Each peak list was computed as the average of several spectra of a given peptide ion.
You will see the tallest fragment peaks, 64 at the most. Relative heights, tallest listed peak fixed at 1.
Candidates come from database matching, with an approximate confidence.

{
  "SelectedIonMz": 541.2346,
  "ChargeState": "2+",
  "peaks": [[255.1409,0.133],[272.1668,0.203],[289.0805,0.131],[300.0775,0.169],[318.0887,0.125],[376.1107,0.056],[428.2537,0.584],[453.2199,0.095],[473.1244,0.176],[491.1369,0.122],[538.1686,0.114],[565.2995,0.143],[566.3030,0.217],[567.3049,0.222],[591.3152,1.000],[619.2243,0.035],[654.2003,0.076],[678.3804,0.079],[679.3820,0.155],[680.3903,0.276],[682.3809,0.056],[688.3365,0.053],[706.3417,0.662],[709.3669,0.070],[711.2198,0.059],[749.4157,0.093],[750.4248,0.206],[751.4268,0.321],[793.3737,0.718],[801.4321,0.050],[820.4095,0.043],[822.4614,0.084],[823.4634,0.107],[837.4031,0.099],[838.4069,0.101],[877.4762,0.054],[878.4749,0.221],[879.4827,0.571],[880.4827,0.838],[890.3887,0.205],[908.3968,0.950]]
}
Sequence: [Acetyl]-MDSDYGVPR
Match confidence: 99%
Mods: acetylation on the N-terminus | Chemical formula: C45H68N12O17S | Monoisotopic mass: 1080.4546 Da | Cleavages seen: 7 of 8 | Order not shown by the fragments: P8-R9
Peak annotations:
| m/z | ion |
|---|---|
| 255.1409 | y2-NH3 |
| 272.1668 | y2 |
| 289.0805 | b2 |
| 300.0775 | internal-DSD-H2O |
| 318.0887 | internal-DSD |
| 376.1107 | b3 |
| 428.2537 | y4 |
| 473.1244 | b4-H2O |
| 491.1369 | b4 |
| 591.3152 | y5 |
| 654.2003 | b5 |
| 688.3365 | y6-H2O |
| 706.3417 | y6 |
| 711.2198 | b6 |
| 793.3737 | y7 |
| 890.3887 | y8-H2O |
| 908.3968 | y8 |

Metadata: Source organism: Zea mays. MS/MS fragmentation: CID.